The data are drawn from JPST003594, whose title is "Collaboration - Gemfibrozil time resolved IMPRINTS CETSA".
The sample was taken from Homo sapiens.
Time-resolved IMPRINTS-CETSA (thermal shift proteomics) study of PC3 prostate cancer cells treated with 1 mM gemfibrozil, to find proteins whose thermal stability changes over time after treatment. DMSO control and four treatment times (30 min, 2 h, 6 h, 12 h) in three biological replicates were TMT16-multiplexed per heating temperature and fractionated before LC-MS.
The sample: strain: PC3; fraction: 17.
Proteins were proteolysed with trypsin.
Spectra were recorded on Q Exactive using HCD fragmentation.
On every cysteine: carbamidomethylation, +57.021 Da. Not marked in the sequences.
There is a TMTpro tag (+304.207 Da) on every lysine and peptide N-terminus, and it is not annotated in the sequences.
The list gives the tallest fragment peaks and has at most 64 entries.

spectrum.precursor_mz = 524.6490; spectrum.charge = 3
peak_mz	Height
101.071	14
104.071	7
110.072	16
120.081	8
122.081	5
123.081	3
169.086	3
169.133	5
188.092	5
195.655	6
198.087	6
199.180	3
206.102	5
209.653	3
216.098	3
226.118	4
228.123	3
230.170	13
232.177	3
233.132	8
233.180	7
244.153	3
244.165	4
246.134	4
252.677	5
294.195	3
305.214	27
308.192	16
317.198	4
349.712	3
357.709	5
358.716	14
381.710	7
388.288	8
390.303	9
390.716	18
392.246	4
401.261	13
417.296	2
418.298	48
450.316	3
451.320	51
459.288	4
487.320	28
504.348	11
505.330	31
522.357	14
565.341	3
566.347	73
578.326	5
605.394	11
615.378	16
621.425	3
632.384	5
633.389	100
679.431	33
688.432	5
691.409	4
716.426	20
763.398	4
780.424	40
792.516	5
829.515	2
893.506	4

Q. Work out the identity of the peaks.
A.
ion	m/z
y1 +K	451.320
y2 +D	566.347
y3 +L	679.431
y4 +I	792.516
b1 +L	418.298
b2 +S	505.330
b3 +Q	633.389
b4 +M(+15.99)	780.424
b5 +I	893.506
b2-H2O	487.320
b3-H2O	615.378
b4-CH4SO	716.426
b4-NH3	763.398
b5-CH4SO	829.515
a1	390.303
a3	605.394
internal SQ-H2O	198.087
internal SQ	216.098
Q immonium	101.071
cleaved tag	305.214

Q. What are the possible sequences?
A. LSQM(+15.99)ILDK
Match confidence: 99%

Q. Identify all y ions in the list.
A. y1, y2, y3 and y4.